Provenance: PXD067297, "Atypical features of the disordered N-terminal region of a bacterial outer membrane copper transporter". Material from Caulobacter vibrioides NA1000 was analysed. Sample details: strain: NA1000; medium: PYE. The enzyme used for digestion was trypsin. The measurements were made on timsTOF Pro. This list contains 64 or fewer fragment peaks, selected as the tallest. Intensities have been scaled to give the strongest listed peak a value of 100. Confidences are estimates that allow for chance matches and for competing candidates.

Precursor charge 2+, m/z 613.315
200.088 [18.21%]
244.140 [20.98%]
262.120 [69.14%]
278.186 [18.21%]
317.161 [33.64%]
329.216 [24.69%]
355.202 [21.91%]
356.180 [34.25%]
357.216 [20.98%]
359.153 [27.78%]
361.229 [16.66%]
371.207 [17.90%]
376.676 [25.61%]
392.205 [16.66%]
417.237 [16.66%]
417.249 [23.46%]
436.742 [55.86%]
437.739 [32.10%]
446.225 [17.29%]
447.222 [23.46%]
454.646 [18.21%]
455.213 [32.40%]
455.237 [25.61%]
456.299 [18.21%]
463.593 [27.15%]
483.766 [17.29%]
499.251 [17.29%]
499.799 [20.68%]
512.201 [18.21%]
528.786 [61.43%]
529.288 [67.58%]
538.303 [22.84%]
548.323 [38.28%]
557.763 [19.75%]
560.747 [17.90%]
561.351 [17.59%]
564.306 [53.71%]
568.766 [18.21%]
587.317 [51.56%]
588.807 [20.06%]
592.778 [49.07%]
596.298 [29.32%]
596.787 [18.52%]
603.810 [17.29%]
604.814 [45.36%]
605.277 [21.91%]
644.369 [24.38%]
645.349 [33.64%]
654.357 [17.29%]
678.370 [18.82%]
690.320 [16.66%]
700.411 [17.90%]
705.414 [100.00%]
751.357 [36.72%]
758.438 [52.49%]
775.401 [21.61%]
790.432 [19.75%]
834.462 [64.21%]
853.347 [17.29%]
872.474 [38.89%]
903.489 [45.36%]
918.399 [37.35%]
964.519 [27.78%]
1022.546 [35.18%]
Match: GFGMQGSLSLTK
Estimated confidence: highly likely, 90%
Mods: none; Share of listed intensity explained: 14%; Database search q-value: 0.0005; Protein: TonB-dependent receptor (CCNA_01830, A0A0H3CAE7); Location: 804-815; Precursor neutral mass: 1224.615 Da
Assignments:
200.088 [18.21%] ?
244.140 [20.98%] ?
262.120 [69.14%] b3
278.186 [18.21%] ?
317.161 [33.64%] ?
329.216 [24.69%] ?
355.202 [21.91%] ?
356.180 [34.25%] ?
357.216 [20.98%] ?
359.153 [27.78%] ?
361.229 [16.66%] ?
371.207 [17.90%] ?
376.676 [25.61%] ?
392.205 [16.66%] ?
417.237 [16.66%] y8++
417.249 [23.46%] ?
436.742 [55.86%] ?
437.739 [32.10%] ?
446.225 [17.29%] ?
447.222 [23.46%] ?
454.646 [18.21%] ?
455.213 [32.40%] ?
455.237 [25.61%] ?
456.299 [18.21%] ?
463.593 [27.15%] ?
483.766 [17.29%] ?
499.251 [17.29%] ?
499.799 [20.68%] ?
512.201 [18.21%] ?
528.786 [61.43%] ?
529.288 [67.58%] ?
538.303 [22.84%] ?
548.323 [38.28%] ?
557.763 [19.75%] ?
560.747 [17.90%] ?
561.351 [17.59%] y5
564.306 [53.71%] ?
568.766 [18.21%] ?
587.317 [51.56%] ?
588.807 [20.06%] ?
592.778 [49.07%] ?
596.298 [29.32%] ?
596.787 [18.52%] ?
603.810 [17.29%] ?
604.814 [45.36%] parent-NH3++
605.277 [21.91%] ?
644.369 [24.38%] ?
645.349 [33.64%] ?
654.357 [17.29%] ?
678.370 [18.82%] ?
690.320 [16.66%] ?
700.411 [17.90%] ?
705.414 [100.00%] y7
751.357 [36.72%] ?
758.438 [52.49%] ?
775.401 [21.61%] ?
790.432 [19.75%] ?
834.462 [64.21%] ?
853.347 [17.29%] ?
872.474 [38.89%] ?
903.489 [45.36%] ?
918.399 [37.35%] ?
964.519 [27.78%] y9
1022.546 [35.18%] ?